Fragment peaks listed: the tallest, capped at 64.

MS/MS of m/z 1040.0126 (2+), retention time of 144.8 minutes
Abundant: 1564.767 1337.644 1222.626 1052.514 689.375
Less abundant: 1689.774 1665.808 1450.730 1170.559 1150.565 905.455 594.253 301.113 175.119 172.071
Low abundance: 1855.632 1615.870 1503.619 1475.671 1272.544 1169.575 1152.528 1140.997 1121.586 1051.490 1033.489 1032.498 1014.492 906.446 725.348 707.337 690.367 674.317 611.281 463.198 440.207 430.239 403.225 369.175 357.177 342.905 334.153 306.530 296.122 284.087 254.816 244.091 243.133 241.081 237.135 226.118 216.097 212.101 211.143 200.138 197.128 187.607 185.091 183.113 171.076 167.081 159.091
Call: GNELTNIDGIFTDMNGLVR
Estimated confidence: 99%
Error: +0.2 ppm; Intensity explained: 68%; Bonds covered: 11 of 18; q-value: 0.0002; Protein: Uncharacterized protein (MEDL_62856, A0A8S3V091); Organism: Mytilus edulis; Neutral mass: 2078.011 Da; Order not shown by the fragments: G1-N2, G9-I10, T12-D13, M14-V18
Peak assignments: {"172.071": "b2+", "175.119": "y1+", "216.097": "internal TN", "243.133": "internal EL", "244.091": "internal NE", "284.087": "b3-NH3+", "301.113": "b3+", "357.177": "internal NEL", "611.281": "b6-H2O+", "689.375": "y6+", "725.348": "b7-NH3+", "905.455": "y8+", "1052.514": "y9+", "1222.626": "y11+", "1337.644": "y12+", "1450.730": "y13+", "1564.767": "y14+", "1665.808": "y15+"}

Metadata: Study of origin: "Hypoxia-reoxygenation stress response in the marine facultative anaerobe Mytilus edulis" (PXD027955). Sample from Mytilus edulis. Recorded for this sample: material: digestive gland mitochondria; extract: phosphoprotein enrichment; treatment: hypoxia-reoxygenation (10 min anoxia, 15 min reoxygenation). Protein digestion was performed with trypsin. Recorded on Q Exactive.